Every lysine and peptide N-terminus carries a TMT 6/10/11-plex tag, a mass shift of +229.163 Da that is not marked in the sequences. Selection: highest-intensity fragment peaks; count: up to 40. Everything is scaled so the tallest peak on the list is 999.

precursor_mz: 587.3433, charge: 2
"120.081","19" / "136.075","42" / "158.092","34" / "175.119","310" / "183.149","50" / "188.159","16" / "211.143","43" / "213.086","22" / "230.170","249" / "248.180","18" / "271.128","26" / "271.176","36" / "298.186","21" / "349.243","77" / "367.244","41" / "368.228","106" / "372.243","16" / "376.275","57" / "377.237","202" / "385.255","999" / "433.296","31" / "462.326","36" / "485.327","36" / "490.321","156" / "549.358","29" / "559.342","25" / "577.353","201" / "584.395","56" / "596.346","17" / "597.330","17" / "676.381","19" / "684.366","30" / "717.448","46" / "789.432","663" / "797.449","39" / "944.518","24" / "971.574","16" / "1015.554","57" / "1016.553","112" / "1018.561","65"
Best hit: FLSPDPLR
Posterior probability: 0.99
Not ruled out: -
Modifications: only the fixed ones | Formula: C52[13C]4H89N12[15N]O14 | Precursor error: -3.1 ppm | Explained intensity: 83% | Bonds covered: 5 of 7 | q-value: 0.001 | Precursor neutral mass: 1172.672 Da | Stretches of unproven order: P4-D5, P6-L7
Fragment annotation: 175.12 y1 | 385.26 y3 | 597.33 y5 | 684.37 y6 | 797.45 y7 | 377.24 b1 | 490.32 b2 | 577.35 b3 | 789.43 b5 | 158.09 y1-NH3 | 271.18 y2-NH3 | 367.24 y3-H2O | 368.23 y3-NH3 | 559.34 b3-H2O | 349.24 a1 | 462.33 a2 | 549.36 a3 | 183.15 PL-CO internal | 211.14 PL internal | 213.09 PD internal | 120.08 immonium F | 230.17 tag ion

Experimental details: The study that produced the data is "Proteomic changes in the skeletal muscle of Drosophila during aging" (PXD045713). Organism(s): Drosophila melanogaster. Sample conditions: run type: fraction series; strain: w1118; material: thorax (skeletal muscle), male; mixed conditions: age 1 week and 8 weeks; fraction: 4. enzyme=trypsin. Instrument used: Orbitrap Fusion. Fragmentation used: HCD.